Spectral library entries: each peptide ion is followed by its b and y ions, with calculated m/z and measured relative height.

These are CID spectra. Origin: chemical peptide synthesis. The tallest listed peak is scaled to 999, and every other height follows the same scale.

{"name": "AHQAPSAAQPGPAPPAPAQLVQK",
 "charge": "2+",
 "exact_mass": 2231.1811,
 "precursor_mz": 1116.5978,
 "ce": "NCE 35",
 "peaks": [[337.162, 18, "b3+"], [374.240, 5, "y3+"], [408.199, 41, "b4+"], [487.324, 11, "y4+"], [505.252, 5, "b5+"], [508.749, 13, "b11++"], [557.275, 5, "b12++"], [560.330, 5, "y11++"], [592.284, 12, "b6+"], [615.382, 12, "y5+"], [637.367, 14, "y13++"], [641.320, 13, "b14++"], [663.321, 44, "b7+"], [685.893, 23, "y14++"], [686.420, 4, "y6+"], [725.365, 13, "b16++"], [734.358, 107, "b8+"], [749.922, 8, "y15++"], [773.892, 8, "b17++"], [783.472, 196, "y7+"], [785.441, 17, "y16++"], [809.410, 9, "b18++"], [820.960, 5, "y17++"], [854.509, 12, "y8+"], [862.417, 561, "b9+"], [864.476, 26, "y18++"], [873.440, 21, "b19++"], [913.002, 138, "y19++"], [929.982, 49, "b20++"], [948.521, 68, "y20++"], [951.562, 46, "y9+"], [959.469, 27, "b10+"], [979.516, 68, "b21++"], [1012.550, 92, "y21++"], [1016.491, 62, "b11+"], [1043.545, 104, "b22++"], [1048.615, 705, "y10+"], [1119.652, 4, "y11+"], [1184.581, 508, "b13+"], [1216.705, 80, "y12+"], [1273.726, 36, "y13+"], [1281.633, 16, "b14+"], [1370.779, 999, "y14+"], [1378.686, 7, "b15+"], [1449.723, 174, "b16+"], [1498.838, 35, "y15+"], [1546.776, 2, "b17+"], [1569.875, 85, "y16+"], [1617.813, 22, "b18+"], [1640.912, 45, "y17+"], [1727.944, 9, "y18+"], [1745.872, 21, "b19+"], [1824.997, 218, "y19+"], [1858.956, 28, "b20+"], [1896.034, 54, "y20+"], [1958.024, 23, "b21+"]]}

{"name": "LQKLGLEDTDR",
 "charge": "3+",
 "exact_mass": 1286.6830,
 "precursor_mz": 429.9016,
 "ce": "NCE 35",
 "peaks": [[175.119, 71, "y1+"], [196.100, 4, "y3++"], [242.150, 192, "b2+"], [242.168, 192, "b4++"], [253.614, 14, "y4++"], [270.679, 2, "b5++"], [290.146, 33, "y2+"], [327.221, 31, "b6++"], [370.245, 19, "b3+"], [374.677, 22, "y6++"], [391.194, 160, "y3+"], [391.742, 160, "b7++"], [403.188, 7, "y7++"], [449.256, 48, "b8++"], [459.730, 60, "y8++"], [483.329, 15, "b4+"], [499.779, 5, "b9++"], [506.221, 259, "y4+"], [523.777, 999, "y9++"], [540.350, 22, "b5+"], [557.293, 70, "b10++"], [587.807, 344, "y10++"], [635.263, 122, "y5+"], [653.434, 48, "b6+"], [748.347, 10, "y6+"], [782.477, 8, "b7+"], [805.369, 29, "y7+"], [897.504, 1, "b8+"], [918.453, 32, "y8+"]]}

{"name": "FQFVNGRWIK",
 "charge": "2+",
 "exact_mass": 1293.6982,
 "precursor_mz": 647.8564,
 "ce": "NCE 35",
 "peaks": [[260.197, 77, "y2+"], [276.134, 487, "b2+"], [330.203, 60, "y5++"], [387.224, 85, "y6++"], [423.203, 308, "b3+"], [425.222, 28, "b7++"], [436.759, 42, "y7++"], [446.276, 100, "y3+"], [510.293, 621, "y8++"], [518.262, 140, "b8++"], [522.271, 116, "b4+"], [574.322, 353, "y9++"], [574.804, 353, "b9++"], [602.377, 205, "y4+"], [636.314, 190, "b5+"], [659.399, 201, "y5+"], [693.336, 41, "b6+"], [773.442, 623, "y6+"], [849.437, 158, "b7+"], [872.510, 442, "y7+"], [1019.578, 999, "y8+"], [1035.516, 259, "b8+"], [1147.637, 122, "y9+"], [1148.600, 661, "b9+"]]}

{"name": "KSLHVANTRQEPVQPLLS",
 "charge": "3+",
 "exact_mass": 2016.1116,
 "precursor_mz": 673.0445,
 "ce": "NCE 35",
 "peaks": [[216.134, 1, "b2+"], [219.134, 24, "y2+"], [283.176, 1, "b5++"], [329.218, 2, "b3+"], [332.218, 5, "y3+"], [426.240, 9, "b8++"], [429.271, 139, "y4+"], [466.277, 8, "b4+"], [504.291, 11, "b9++"], [557.329, 21, "y5+"], [565.346, 10, "b5+"], [568.320, 44, "b10++"], [583.830, 12, "y10++"], [632.841, 107, "b11++"], [634.354, 7, "y11++"], [636.383, 23, "b6+"], [656.398, 42, "y6+"], [681.368, 2, "b12++"], [730.902, 101, "b13++"], [750.426, 8, "b7+"], [753.451, 21, "y7+"], [776.428, 4, "y14++"], [794.931, 631, "b14++"], [843.458, 20, "b15++"], [851.473, 9, "b8+"], [882.493, 6, "y8+"], [900.000, 999, "b16++"], [945.016, 52, "y17++"], [956.542, 174, "b17++"], [1007.574, 2, "b9+"], [1010.552, 1, "y9+"], [1135.633, 1, "b10+"], [1166.653, 1, "y10+"]]}

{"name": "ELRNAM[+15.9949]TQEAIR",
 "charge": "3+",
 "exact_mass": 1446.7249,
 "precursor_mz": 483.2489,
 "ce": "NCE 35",
 "peaks": [[175.119, 212, "y1+"], [180.124, 22, "y3++"], [200.121, 21, "b3++"], [243.134, 165, "b2+"], [257.143, 44, "b4++"], [288.203, 107, "y2+"], [292.661, 75, "b5++"], [308.674, 60, "y5++"], [359.198, 481, "y6++"], [359.240, 481, "y3+"], [366.179, 168, "b6++"], [416.703, 210, "b7++"], [432.716, 333, "y7++"], [488.283, 541, "y4+"], [513.278, 71, "b4+"], [525.256, 79, "y9++"], [545.253, 256, "b9++"], [580.772, 161, "b10++"], [584.315, 79, "b5+"], [603.306, 355, "y10++"], [616.341, 305, "y5+"], [637.314, 204, "b11++"], [659.848, 999, "y11++"], [717.389, 386, "y6+"], [731.350, 71, "b6+"], [832.398, 30, "b7+"], [864.424, 26, "y7+"], [1089.499, 7, "b9+"], [1160.536, 5, "b10+"]]}

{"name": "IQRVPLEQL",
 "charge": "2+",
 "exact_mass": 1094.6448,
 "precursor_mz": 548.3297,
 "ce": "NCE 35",
 "peaks": [[242.150, 132, "b2+"], [249.163, 1, "b4++"], [260.160, 91, "y2+"], [354.232, 22, "b6++"], [389.203, 36, "y3+"], [398.251, 90, "b3+"], [418.753, 69, "b7++"], [427.758, 14, "y7++"], [482.782, 999, "b8++"], [491.788, 44, "y8++"], [497.319, 456, "b4+"], [502.287, 16, "y4+"], [594.372, 17, "b5+"], [599.340, 404, "y5+"], [698.408, 70, "y6+"], [707.456, 137, "b6+"], [836.499, 289, "b7+"], [854.509, 105, "y7+"], [964.557, 29, "b8+"], [982.568, 10, "y8+"]]}